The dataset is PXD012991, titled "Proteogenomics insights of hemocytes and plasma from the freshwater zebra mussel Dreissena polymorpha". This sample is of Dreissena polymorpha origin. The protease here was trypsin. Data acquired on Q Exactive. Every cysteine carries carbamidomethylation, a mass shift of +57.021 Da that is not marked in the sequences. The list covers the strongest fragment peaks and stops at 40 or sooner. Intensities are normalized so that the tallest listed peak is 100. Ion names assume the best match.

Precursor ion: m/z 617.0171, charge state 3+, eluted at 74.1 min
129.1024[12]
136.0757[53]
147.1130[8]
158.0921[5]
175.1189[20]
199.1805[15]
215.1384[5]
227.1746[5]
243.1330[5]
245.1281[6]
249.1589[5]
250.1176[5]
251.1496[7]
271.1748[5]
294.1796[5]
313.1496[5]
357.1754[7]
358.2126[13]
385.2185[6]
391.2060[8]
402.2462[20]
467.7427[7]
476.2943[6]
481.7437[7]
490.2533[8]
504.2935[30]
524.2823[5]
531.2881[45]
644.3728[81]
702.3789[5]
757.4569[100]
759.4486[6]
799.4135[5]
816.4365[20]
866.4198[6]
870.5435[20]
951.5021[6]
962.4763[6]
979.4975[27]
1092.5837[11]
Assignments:
136.0757 → immonium Y
158.0921 → y1-17
175.1189 → y1
199.1805 → LL-28 internal
215.1384 → IE-28 internal
227.1746 → LL internal
243.1330 → IE internal
251.1496 → HL internal
271.1748 → y2-17
313.1496 → PTN internal
357.1754 → IEN internal
385.2185 → y3-17
391.2060 → b4
402.2462 → y3
476.2943 → a5
481.7437 → b9-17^2+
490.2533 → b9^2+
504.2935 → b5
531.2881 → y4
644.3728 → y5
702.3789 → PTNYLL internal
757.4569 → y6
799.4135 → b8-17
816.4365 → b8
870.5435 → y7
951.5021 → a9
962.4763 → b9-17
979.4975 → b9
1092.5837 → b10
Suggested sequence: GPVHLPTNYLLIENLR, 0.99
Modified residues: none
Molecular formula: C85H137N23O23
Share of listed intensity explained: 88%
Cleavages seen: 9 of 15
From protein: Mannosylglycerate hydrolase MGH1-like glycoside hydrolase domain-containing protein (DPMN_008827, A0A9D4MVV2)
Position in protein: 810-825
Order not shown by the fragments: G1-H4, P6-N8, N14-L15